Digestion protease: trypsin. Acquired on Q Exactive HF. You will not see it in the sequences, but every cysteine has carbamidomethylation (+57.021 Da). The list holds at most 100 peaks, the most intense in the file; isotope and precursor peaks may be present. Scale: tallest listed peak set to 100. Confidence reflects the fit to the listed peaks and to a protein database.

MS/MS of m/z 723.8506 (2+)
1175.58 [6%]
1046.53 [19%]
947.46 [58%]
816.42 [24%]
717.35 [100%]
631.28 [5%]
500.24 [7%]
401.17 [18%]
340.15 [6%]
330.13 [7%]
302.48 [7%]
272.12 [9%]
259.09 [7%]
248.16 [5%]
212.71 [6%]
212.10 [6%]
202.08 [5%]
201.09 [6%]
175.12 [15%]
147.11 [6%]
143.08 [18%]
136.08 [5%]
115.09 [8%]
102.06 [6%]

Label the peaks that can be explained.
y1 +R 175.12 | y7 717.35 | y8 +V 816.42 | y9 +M 947.46 | y10 +V 1046.53 | y11 +E 1175.58 | b2 +AA 143.08 | b3 +E 272.12 | b4 +E 401.17 | b5 +V 500.24 | b6 +M 631.28 | a2 115.09 | AE internal 201.09 | EE internal 259.09 | AEE internal 330.13 | imm E 102.06

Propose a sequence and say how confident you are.
AAEEVMVPATSGER (0.99)

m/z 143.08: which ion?
The ion b2 accounts for m/z 143.08: the first 2 residues (AA), charge 1+.

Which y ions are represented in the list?
y1, y7, y8, y9, y10 and y11.

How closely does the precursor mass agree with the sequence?
The m/z calculates to 723.8483, so the error is +3.2 ppm.